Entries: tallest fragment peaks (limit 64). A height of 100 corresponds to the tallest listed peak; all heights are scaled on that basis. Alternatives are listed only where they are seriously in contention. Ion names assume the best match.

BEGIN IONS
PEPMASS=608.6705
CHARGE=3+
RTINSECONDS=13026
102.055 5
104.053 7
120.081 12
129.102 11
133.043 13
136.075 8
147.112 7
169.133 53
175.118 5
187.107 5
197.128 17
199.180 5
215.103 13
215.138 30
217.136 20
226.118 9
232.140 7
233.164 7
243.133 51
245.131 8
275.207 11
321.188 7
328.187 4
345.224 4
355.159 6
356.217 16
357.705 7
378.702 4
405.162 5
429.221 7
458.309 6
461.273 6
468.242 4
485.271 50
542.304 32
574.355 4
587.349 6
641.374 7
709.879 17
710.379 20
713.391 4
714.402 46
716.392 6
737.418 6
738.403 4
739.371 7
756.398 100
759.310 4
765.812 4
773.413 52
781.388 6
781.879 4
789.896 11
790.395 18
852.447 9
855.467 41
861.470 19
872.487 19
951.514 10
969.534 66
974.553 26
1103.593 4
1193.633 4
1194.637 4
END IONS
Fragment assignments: 175.118 y1; 232.140 y2; 345.224 y3; 458.309 y4; 587.349 y5; 716.392 y6; 773.413 y7; 872.487 y8; 969.534 y9; 485.271 y9++; 429.221 b4; 542.304 b5; 641.374 b6; 321.188 b6++; 756.398 b7; 378.702 b7++; 855.467 b8; 739.371 b7-NH3; 169.133 internal VP-CO; 187.107 internal VD-CO; 197.128 internal VP; 215.103 internal VD; 215.138 internal EL-CO; 243.133 internal EL; 328.187 internal IVD; 356.217 internal ELL; 102.055 imm. E
Best hit: (+43.01)-RTGAIVDVPVGEELLGR [very high]
PTMs: carbamylation on the N-terminus
Molecular formula: C78H134N24O26
Monoisotopic mass: 1822.9901 Da
Precursor mass error: -0.2 ppm
Backbone bonds with an ion: 13 of 16
From protein: ATP synthase F(1) complex subunit alpha, mitochondrial (ATP5F1A, P25705)
Species: Homo sapiens

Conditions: The sample comes from Homo sapiens. Recorded for this sample: material: cell line; strain: 59M. Protease: trypsin. Frag. method: HCD.